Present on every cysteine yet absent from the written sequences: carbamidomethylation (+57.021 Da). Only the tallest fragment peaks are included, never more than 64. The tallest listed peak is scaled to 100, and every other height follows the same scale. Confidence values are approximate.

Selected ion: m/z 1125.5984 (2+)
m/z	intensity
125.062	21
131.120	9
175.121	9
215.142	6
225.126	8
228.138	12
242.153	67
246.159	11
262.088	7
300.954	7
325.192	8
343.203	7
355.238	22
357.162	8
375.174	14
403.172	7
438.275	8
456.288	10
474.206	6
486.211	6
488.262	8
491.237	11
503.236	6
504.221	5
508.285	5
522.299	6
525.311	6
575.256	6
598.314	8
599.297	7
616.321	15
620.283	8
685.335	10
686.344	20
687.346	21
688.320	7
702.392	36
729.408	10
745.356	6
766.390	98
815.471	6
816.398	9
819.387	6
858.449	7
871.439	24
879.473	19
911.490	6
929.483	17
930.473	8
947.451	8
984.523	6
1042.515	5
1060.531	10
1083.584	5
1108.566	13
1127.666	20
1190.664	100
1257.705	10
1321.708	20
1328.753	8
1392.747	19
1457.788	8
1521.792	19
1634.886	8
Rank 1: IQLTCIEAMPTLLPM(+15.99)FVEK
P(correct): 99%
Elemental formula: C101H168N22O29S3
Intensity explained: 71%
Source protein: NAD(P)/FAD-dependent oxidoreductase (RAK27_00695, A0AAW9K4A7)
Observed mass: 2249.182 Da
Order not shown by the fragments: I1-Q2, P10-L12, P14-M15, F16-K19
Interpreted peaks: y4 at 522.299; y6 at 766.390; y7 at 879.473; y10 at 1190.664; y11 at 1321.708; y12 at 1392.747; y13 at 1521.792; y14 at 1634.886; b2 at 242.153; b3 at 355.238; b4 at 456.288; b5 at 616.321; b6 at 729.408; b7 at 858.449; b8 at 929.483; b9 at 1060.531; y6-CH4SO at 702.392; y11-CH4SO at 1257.705; y12-CH4SO at 1328.753; y13-CH4SO at 1457.788; b2-NH3 at 225.126; b4-H2O at 438.275; b5-H2O at 598.314; b5-NH3 at 599.297; b9-H2O at 1042.515; int. LT at 215.142; int. TC at 262.088; int. QLT-H2O at 325.192; int. QLT at 343.203; int. LTC-H2O at 357.162; int. LTC at 375.174; int. CIE at 403.172; int. CIEA at 474.206; int. LTCI at 488.262; int. PM(+15.99)FV at 491.237; int. QLTC at 503.236; int. TCIE at 504.221; int. PM(+15.99)FVE at 620.283

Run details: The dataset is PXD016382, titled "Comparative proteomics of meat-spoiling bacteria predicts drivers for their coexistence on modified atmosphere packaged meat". Recorded for this sample: material: bacterial cells; medium: meat simulation medium; time: exponential growth phase. The digesting enzyme was trypsin. The instrument was Q Exactive HF-X, and the fragmentation method was HCD.